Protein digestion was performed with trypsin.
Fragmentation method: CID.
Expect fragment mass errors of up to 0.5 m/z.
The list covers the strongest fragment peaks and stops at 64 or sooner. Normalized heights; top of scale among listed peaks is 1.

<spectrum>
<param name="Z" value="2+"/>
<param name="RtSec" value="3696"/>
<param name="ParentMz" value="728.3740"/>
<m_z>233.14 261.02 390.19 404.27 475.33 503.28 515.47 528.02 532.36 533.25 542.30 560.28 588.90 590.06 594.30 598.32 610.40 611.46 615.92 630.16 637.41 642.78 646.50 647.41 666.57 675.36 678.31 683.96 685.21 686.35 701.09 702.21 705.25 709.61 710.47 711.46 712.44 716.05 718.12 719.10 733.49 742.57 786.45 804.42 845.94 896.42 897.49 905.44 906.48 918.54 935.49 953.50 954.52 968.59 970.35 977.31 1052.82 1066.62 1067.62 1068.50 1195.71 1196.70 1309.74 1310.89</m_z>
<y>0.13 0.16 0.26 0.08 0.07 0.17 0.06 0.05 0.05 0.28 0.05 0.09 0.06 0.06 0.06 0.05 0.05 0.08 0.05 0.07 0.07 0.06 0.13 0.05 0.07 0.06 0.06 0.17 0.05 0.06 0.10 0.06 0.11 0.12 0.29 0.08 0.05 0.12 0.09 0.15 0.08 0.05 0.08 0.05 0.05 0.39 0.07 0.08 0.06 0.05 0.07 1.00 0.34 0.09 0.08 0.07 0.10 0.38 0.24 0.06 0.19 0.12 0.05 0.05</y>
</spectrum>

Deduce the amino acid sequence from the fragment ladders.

The precursor has m/z 728.3740 and charge 2+, which gives a neutral mass of 1454.733 Da.

Series: y; read from: C-terminus; start: water plus a proton (19.018):
y(n) 404.27: +385.25 = unidentified residues
y(n) 533.25: +128.98 = E
y(n) 646.50: +113.25 = L/I
y(n) 733.49: +86.99 = S
y(n) 896.42: +162.93 = Y
y(n) 953.50: +57.08 = G
y(n) 1066.62: +113.12 = L/I
y(n) 1195.71: +129.09 = E
MH+ exceeds the last y ion by 260.03, corresponding to a mass that would fit E + M, or F + L/I, or L/I + M(+15.99), or P + Y

b-ion series, N-terminus onward, starting at 1.007 (a proton):
b2 261.02: +260.01 = a mass that would fit E + M, or F + L/I, or L/I + M(+15.99), or P + Y
b3 390.19: +129.17 = E
b4 503.28: +113.09 = L/I
b5 560.28: +57.00 = G
b(n) 1309.74: +749.46 = unidentified residues
From: last b ion; to: whole peptide (MH+ - H2O); difference: 127.99 = K/Q

Between the cleavages of b 1309.74 and y 404.27, by the precursor mass: 257.26 = a mass that would fit A + W, or E + K/Q, or R + T

From these steps alone: [gap 260.01]ELGYSLE[gap 257.26](K/Q). Any L could be I.

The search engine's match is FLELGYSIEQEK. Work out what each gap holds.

260.01 = FL (calculated 260.152)
257.26 = QE (calculated 257.101)
The whole peptide comes to 1454.729 Da, against 1454.733 measured.

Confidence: confident, 99%
Peak labels:
y8+: 953.50
y7+: 896.42
y9+: 1066.62
y8+ isotope: 954.52
y4+: 533.25
b3+: 390.19
y9+ isotope: 1067.62
y10+: 1195.71
b4+: 503.28
b2+: 261.02
y5+: 646.50
a2+: 233.14
y10+ isotope: 1196.70
b6-H2O+: 705.25
b5+: 560.28
b8-H2O+: 905.44
y3+: 404.27
y6+: 733.49
y8-H2O+: 935.49
a4+: 475.33
y7+ isotope: 897.49
b8-H2O+ isotope: 906.48
y5+ isotope: 647.41
y10++: 598.32
b11+: 1309.74
a5+: 532.36
b11+ isotope: 1310.89
b5-H2O+: 542.30